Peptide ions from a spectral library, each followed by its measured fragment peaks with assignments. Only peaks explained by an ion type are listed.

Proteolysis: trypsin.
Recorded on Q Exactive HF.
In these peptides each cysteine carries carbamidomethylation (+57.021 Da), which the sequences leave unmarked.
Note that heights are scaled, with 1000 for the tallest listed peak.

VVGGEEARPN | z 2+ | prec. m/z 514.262
72.081 (896) = V immonium
84.045 (12) = E-H2O immonium
102.055 (37) = E immonium
115.050 (29) = y1-H2O+
129.102 (90) = int. VG-CO
157.097 (30) = int. VG
159.077 (30) = int. GE-CO
171.149 (1000) = a2+
187.071 (49) = int. GE
199.144 (258) = b2+
213.087 (12) = y2-NH3+
214.118 (28) = int. VGG
230.113 (70) = y2+
244.092 (37) = int. GGE
256.165 (30) = b3+
343.161 (20) = int. VGGE
386.213 (31) = y3+
440.228 (22) = y4-NH3+
457.253 (94) = y4+
569.271 (10) = y5-NH3+
586.293 (105) = y5+
697.323 (11) = y6-H2O+
715.340 (48) = y6+
772.358 (82) = y7+
812.353 (152) = y8-NH3+
829.378 (728) = y8+
928.437 (37) = y9+
Match probability: 0.99

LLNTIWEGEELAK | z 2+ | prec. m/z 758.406
129.102 (794) = y1-H2O+
130.086 (315) = y1-NH3+
147.113 (548) = y1+
159.092 (496) = W immonium
199.180 (932) = a2+
201.123 (493) = y2-NH3+
227.174 (482) = b2+
314.208 (314) = y3-NH3+
424.255 (260) = b4-H2O+
442.264 (258) = b4+
646.340 (297) = y6+
775.379 (262) = y7+
961.459 (1000) = y8+
1074.542 (254) = y9+
1289.620 (250) = y11+
Match probability: 0.99

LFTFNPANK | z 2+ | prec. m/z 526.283
74.061 (42) = T immonium
84.081 (160) = K-NH3 immonium
86.097 (1000) = L/I immonium
87.056 (27) = N immonium
120.081 (670) = F immonium
129.102 (243) = y1-H2O+
130.086 (80) = y1-NH3+
147.113 (116) = y1+
221.129 (54) = int. FT-CO
233.164 (377) = a2+
249.123 (45) = int. FT
261.158 (153) = b2+
283.140 (53) = int. NPA
412.221 (48) = y4-NH3+
429.246 (220) = y4+
543.286 (71) = y5+
690.353 (49) = y6+
791.402 (151) = b7+
Match probability: 0.99

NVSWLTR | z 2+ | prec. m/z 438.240
72.081 (912) = V immonium
74.061 (45) = T immonium
86.097 (1000) = L/I immonium
87.056 (228) = a1+
129.112 (23) = R immonium
158.092 (27) = y1-NH3+
159.091 (90) = W immonium
175.118 (196) = y1+
186.123 (932) = a2+
187.145 (25) = int. LT-CO
214.118 (167) = b2+
215.139 (38) = int. LT
246.124 (62) = int. SW-CO
259.141 (62) = y2-NH3+
274.120 (99) = int. SW
276.167 (76) = y2+
389.250 (104) = y3+
575.329 (140) = y4+
662.360 (616) = y5+
Match probability: 0.95